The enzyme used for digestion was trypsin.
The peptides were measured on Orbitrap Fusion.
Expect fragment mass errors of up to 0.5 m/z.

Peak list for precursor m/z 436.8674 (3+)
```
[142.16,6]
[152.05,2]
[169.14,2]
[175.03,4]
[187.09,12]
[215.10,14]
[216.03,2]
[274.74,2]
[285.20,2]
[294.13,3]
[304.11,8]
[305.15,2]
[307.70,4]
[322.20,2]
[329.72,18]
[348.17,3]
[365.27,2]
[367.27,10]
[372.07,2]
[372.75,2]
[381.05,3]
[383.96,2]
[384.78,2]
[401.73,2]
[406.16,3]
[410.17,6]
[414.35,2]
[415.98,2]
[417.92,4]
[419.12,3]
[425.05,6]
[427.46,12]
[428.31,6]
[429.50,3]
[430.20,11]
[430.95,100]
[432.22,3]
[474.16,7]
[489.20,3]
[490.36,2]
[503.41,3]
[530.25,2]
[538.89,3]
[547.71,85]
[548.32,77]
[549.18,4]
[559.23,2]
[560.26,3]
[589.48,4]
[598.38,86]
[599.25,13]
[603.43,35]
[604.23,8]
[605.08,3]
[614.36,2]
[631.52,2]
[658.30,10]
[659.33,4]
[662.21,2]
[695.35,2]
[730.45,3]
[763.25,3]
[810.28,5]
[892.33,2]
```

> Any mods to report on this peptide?
No, nothing to report.

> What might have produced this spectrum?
{"LTFHDFDEER": 0.99}

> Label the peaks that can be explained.
430.95: precursor-H2O^3
598.38: y9^2
547.71: y8^2
215.10: b2
187.09: a2
304.11: y2
474.16: y7^2
810.28: y6
307.70: b5^2
175.03: y1
503.41: b8^2
348.17: y5^2
695.35: y5

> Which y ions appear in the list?
y1, y2, y5, y6, y7, y8 and y9.